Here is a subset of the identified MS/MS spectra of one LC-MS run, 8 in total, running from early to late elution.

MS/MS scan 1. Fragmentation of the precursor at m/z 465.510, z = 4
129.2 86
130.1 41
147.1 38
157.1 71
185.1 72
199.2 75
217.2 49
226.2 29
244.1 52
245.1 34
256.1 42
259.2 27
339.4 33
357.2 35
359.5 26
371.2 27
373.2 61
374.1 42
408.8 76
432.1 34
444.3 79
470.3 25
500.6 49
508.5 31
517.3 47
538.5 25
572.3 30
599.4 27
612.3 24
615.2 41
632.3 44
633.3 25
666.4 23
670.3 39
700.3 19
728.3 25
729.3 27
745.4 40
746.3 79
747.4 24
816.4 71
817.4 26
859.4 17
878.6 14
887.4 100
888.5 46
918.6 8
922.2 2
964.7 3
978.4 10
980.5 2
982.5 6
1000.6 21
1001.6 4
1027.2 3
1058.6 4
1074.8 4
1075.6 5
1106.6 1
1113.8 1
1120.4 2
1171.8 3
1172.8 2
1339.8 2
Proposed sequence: LKDEEMIIAALDKLEK [near certain]
Elemental formula: C82H143N19O27S; Explained intensity: 50%
Peaks accounted for: 147.1: y(1)+ | 259.2: y(4)++ | 357.2: b(3)+ | 371.2: y(3)-H2O+ | 373.2: y(6)++ | 408.8: y(7)++ | 444.3: y(8)++ | 500.6: y(9)++ | 517.3: y(4)+ | 615.2: b(5)+ | 632.3: y(5)+ | 728.3: b(6)-H2O+ | 729.3: b(6)-NH3+ | 745.4: y(6)+ | 746.3: b(6)+ | 747.4: b(6)+ iso1 | 816.4: y(7)+ | 817.4: y(7)+ iso1 | 859.4: b(7)+ | 887.4: y(8)+ | 888.5: y(8)+ iso1 | 982.5: y(9)-H2O+ | 1000.6: y(9)+ | 1001.6: y(9)+ iso1 | 1113.8: y(10)+

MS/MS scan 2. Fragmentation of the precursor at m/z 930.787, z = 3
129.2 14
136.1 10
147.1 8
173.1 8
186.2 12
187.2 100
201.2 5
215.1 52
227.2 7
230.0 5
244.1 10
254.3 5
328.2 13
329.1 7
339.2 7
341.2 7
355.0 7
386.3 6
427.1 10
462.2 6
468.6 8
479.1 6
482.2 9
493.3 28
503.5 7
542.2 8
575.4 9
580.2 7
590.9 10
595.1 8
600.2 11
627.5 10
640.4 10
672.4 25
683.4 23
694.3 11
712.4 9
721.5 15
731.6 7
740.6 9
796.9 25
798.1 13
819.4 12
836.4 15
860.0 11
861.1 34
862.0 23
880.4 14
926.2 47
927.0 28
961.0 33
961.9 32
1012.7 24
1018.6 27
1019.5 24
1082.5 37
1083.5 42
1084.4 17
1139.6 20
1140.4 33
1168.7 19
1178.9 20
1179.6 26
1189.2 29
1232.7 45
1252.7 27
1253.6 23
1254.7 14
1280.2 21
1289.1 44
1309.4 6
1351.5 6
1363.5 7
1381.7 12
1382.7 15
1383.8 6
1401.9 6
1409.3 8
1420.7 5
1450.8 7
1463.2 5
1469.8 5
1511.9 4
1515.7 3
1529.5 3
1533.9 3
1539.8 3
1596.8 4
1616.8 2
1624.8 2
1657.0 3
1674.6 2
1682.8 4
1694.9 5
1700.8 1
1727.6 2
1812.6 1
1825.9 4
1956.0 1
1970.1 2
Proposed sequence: TILSANNDHMAQIEGLMDDIDFKAK [near certain]
Elemental formula: C119H192N32O41S2; Explained intensity: 34%
Peaks accounted for: 129.2: y(1)-H2O+ | 147.1: y(1)+ | 187.2: a(2)+ | 201.2: y(2)-NH3+ | 215.1: b(2)+ | 328.2: b(3)+ | 493.3: y(4)+ | 600.2: b(6)+ | 721.5: y(6)+ | 819.4: y(7)-NH3+ | 836.4: y(7)+ | 1082.5: y(9)+ | 1140.4: b(21)-H2O++ or a(11)+ | 1168.7: b(11)+ | 1179.6: y(21)-H2O++ | 1252.7: y(11)+ | 1253.6: y(11)+ iso1 | 1289.1: y(23)++ | 1381.7: y(12)+

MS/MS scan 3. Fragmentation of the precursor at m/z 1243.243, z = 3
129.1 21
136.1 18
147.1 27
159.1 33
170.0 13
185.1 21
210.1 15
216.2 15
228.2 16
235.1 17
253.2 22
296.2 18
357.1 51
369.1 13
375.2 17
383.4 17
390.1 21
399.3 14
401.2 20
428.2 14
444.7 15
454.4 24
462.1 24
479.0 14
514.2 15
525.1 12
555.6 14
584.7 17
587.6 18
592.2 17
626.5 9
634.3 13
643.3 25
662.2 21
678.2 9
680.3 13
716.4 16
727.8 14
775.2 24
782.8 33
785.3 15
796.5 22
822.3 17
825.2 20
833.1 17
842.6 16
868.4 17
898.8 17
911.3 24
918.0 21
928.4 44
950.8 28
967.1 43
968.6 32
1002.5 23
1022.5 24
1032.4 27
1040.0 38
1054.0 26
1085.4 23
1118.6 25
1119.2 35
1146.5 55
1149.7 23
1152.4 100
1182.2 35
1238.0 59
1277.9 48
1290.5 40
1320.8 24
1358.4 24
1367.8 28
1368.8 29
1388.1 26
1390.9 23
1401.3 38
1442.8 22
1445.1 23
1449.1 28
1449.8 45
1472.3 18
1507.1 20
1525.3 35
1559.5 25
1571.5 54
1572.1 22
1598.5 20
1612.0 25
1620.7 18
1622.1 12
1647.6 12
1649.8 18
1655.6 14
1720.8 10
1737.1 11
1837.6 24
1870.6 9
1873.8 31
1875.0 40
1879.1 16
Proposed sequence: WSTLVEDYGKELREGSLDSTATDVFSYSEEGEK [very likely]
Elemental formula: C162H243N39O62; Explained intensity: 29%
Peaks accounted for: 129.1: y(1)-H2O+ | 136.1: imm. Y | 147.1: y(1)+ | 159.1: imm. W | 296.2: y(5)++ | 357.1: b(3)-H2O+ | 375.2: b(3)+ | 462.1: y(4)+ | 678.2: y(6)+ | 716.4: b(6)+ | 911.3: y(8)-NH3+ | 928.4: y(8)+ | 1040.0: b(18)++ | 1152.4: y(31)+++ | 1277.9: b(23)++ | 1290.5: b(11)-H2O+ | 1367.8: y(25)++ | 1449.1: y(26)++ | 1507.1: y(27)++ | 1571.5: y(28)++ | 1620.7: y(29)++ | 1649.8: y(15)+

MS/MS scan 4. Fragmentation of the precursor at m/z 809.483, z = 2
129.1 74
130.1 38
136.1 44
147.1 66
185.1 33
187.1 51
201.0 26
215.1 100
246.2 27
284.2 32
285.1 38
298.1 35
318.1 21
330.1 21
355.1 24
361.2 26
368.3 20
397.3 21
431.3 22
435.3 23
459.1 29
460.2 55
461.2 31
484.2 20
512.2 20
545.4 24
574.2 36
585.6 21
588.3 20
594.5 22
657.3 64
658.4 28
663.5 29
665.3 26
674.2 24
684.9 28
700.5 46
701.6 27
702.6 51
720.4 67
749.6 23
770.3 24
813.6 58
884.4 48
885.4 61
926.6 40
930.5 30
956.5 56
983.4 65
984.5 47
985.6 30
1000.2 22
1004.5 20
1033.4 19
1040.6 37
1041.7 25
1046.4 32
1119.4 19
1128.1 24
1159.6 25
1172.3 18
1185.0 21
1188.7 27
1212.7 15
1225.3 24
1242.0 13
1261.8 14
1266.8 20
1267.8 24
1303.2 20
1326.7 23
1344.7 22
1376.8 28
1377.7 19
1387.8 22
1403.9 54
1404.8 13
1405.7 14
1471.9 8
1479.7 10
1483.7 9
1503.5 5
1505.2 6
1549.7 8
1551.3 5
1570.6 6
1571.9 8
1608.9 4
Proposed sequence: LTTDFNIILQALKK [near certain]
Elemental formula: C75H128N18O21; Explained intensity: 33%
Peaks accounted for: 129.1: y(1)-H2O+ | 147.1: y(1)+ | 187.1: a(2)+ | 215.1: b(2)+ | 298.1: b(3)-H2O+ | 431.3: b(4)+ | 459.1: y(4)+ | 594.5: y(10)++ | 674.2: b(6)-H2O+ | 700.5: y(6)+ | 701.6: y(6)+ iso1 | 702.6: y(12)++ | 813.6: y(7)+ | 926.6: y(8)+ | 1040.6: y(9)+ | 1041.7: y(9)+ iso1 | 1159.6: b(10)+ | 1212.7: b(11)-H2O+ | 1326.7: b(12)-NH3+ | 1403.9: y(12)+ | 1404.8: y(12)+ iso1 | 1471.9: b(13)+ | 1505.2: y(13)+

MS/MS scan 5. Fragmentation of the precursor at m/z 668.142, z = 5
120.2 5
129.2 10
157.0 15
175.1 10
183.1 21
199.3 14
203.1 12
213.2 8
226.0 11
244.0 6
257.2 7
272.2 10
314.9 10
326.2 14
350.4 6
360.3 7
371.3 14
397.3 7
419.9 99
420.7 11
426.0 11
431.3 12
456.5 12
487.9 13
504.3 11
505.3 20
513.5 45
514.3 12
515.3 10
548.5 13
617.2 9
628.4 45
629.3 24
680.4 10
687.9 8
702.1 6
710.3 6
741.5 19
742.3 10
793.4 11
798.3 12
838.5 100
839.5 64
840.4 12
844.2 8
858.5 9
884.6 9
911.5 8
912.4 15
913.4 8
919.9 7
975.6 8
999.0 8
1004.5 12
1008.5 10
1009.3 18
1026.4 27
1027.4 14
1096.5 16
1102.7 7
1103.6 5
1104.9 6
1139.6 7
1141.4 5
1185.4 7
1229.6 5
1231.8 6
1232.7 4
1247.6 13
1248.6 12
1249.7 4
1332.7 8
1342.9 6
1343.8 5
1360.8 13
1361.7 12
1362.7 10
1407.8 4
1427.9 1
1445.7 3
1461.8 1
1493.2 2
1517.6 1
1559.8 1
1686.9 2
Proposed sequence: SDTEHNNNNIEEEVRTLFVSGLPIDIKPR [near certain]
Elemental formula: C143H230N42O50; Explained intensity: 55%
Peaks accounted for: 120.2: imm. F | 175.1: y(1)+ | 203.1: b(2)+ | 257.2: y(4)++ | 272.2: y(2)+ | 314.9: y(5)++ | 371.3: y(6)++ | 419.9: y(7)++ | 513.5: y(4)+ | 514.3: y(4)+ iso1 | 548.5: y(10)++ | 628.4: y(5)+ | 629.3: y(5)+ iso1 | 741.5: y(6)+ | 742.3: y(6)+ iso1 | 798.3: b(7)+ | 838.5: y(7)+ | 839.5: y(7)+ iso1 | 912.4: b(8)+ | 913.4: b(8)+ iso1 | 1008.5: b(9)-H2O+ or y(9)+ | 1009.3: b(9)-NH3+ | 1026.4: b(9)+ | 1027.4: b(9)+ iso1 | 1139.6: b(10)+

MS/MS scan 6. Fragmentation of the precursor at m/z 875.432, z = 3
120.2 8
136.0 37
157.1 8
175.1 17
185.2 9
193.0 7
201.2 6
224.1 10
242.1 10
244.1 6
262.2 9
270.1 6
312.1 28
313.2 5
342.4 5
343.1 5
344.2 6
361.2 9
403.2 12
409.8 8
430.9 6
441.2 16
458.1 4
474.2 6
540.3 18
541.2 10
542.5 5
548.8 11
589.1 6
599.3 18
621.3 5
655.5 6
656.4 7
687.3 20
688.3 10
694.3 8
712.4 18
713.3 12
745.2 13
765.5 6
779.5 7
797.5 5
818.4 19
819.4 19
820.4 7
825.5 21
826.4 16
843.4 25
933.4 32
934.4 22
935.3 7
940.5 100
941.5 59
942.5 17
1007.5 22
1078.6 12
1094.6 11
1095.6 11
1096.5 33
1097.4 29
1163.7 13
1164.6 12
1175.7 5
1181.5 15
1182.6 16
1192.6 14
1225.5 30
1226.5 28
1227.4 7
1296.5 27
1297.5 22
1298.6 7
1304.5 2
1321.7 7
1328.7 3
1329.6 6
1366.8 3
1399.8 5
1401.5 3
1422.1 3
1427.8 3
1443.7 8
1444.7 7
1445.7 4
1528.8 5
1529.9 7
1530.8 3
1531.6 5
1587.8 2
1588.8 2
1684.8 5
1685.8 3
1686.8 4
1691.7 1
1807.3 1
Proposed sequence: ERISLLLDPGSFAEYDMFVEHR [near certain]
Elemental formula: C118H178N30O36S; Explained intensity: 60%
Peaks accounted for: 120.2: imm. F | 136.0: imm. Y | 175.1: y(1)+ | 312.1: y(2)+ | 344.2: y(5)++ | 409.8: y(6)++ | 441.2: y(3)+ | 540.3: y(4)+ | 548.8: y(8)++ | 599.3: b(5)+ | 687.3: y(5)+ | 688.3: y(5)+ iso1 | 712.4: b(6)+ | 797.5: a(7)+ | 818.4: y(6)+ | 825.5: b(7)+ | 933.4: y(7)+ | 934.4: y(7)+ iso1 | 940.5: b(8)+ | 941.5: b(8)+ iso1 | 1094.6: b(10)+ | 1096.5: y(8)+ | 1163.7: b(11)-H2O+ | 1164.6: b(11)-H2O+ iso1 | 1181.5: b(11)+ | 1225.5: y(9)+ | 1226.5: y(9)+ iso1 | 1296.5: y(10)+ | 1297.5: y(10)+ iso1 | 1328.7: b(12)+ | 1399.8: b(13)+ | 1443.7: y(11)+ | 1444.7: y(11)+ iso1 | 1528.8: b(14)+ | 1587.8: y(13)+ | 1588.8: y(13)+ iso1 | 1684.8: y(14)+ | 1685.8: y(14)+ iso1 | 1691.7: b(15)+

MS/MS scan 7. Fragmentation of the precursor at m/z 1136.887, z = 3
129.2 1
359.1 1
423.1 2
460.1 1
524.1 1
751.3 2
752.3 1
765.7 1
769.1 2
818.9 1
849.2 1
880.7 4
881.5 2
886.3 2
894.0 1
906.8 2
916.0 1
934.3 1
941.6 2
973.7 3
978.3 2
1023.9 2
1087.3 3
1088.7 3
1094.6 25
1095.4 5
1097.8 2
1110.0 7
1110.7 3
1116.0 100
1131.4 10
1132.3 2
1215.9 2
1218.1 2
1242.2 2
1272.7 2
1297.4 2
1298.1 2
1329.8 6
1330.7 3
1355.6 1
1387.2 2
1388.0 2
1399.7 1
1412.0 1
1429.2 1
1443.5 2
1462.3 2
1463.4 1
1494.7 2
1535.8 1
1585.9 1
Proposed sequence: FEM(ox)EQNLRQGVDADINGLRQVLDNLTM(ox)EK [very likely]
Elemental formula: C142H234N42O51S2; Explained intensity: 12%
Peaks accounted for: 880.7: y(15)++ | 973.7: y(17)++ | 1023.9: b(18)++ | 1131.4: precursor-H2O+++ | 1242.2: y(22)-H2O++ | 1329.8: b(23)++ | 1443.5: b(25)++

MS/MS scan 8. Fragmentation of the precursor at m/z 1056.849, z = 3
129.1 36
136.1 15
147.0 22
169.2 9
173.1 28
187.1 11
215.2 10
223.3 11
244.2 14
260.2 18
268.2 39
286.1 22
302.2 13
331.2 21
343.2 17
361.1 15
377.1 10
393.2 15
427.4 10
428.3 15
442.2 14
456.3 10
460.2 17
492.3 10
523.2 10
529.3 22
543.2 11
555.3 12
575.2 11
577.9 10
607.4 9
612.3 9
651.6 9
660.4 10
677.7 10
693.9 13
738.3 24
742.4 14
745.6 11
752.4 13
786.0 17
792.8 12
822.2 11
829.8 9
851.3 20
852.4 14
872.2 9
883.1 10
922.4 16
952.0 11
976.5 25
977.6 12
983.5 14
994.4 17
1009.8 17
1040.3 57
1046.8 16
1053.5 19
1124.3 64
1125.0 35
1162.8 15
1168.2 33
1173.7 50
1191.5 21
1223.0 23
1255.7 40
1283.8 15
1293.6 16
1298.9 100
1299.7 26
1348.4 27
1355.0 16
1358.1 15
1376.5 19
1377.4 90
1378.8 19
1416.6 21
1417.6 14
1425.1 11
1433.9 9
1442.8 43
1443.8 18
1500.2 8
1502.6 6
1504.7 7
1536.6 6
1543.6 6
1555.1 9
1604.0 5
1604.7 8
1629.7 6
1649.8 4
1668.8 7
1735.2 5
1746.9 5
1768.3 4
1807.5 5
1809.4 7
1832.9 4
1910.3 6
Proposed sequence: ATIMGVSYVPFREDVSTFDMALYDEALK [near certain]
Elemental formula: C143H218N32O45S2; Explained intensity: 38%
Peaks accounted for: 129.1: y(1)-H2O+ | 136.1: imm. Y | 147.0: y(1)+ | 173.1: b(2)+ | 260.2: y(2)+ | 286.1: b(3)+ | 331.2: y(3)+ | 442.2: y(4)-H2O+ | 460.2: y(4)+ | 555.3: b(6)-H2O+ | 575.2: y(5)+ | 660.4: b(7)+ | 738.3: y(6)+ | 752.4: y(13)++ | 792.8: y(14)-H2O++ | 851.3: y(7)+ | 852.4: y(7)+ iso1 | 922.4: y(8)+ or b(9)+ | 1053.5: y(9)+ | 1124.3: y(19)++ or b(20)++ | 1173.7: y(20)++ | 1298.9: y(22)++ | 1348.4: y(23)++ | 1355.0: b(24)++ | 1376.5: y(24)++ | 1416.6: y(12)+ | 1417.6: y(12)+ iso1 | 1502.6: b(27)-H2O++

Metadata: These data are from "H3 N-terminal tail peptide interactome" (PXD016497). The material is from Xenopus laevis. Sample conditions: material: egg extract; extract: biotinylated H3.3 N-terminal tail peptide pull-down, streptavidin beads. The protease used was trypsin. Instrument and fragmentation method: Orbitrap Fusion, HCD. Fragment tolerance: 0.5 m/z.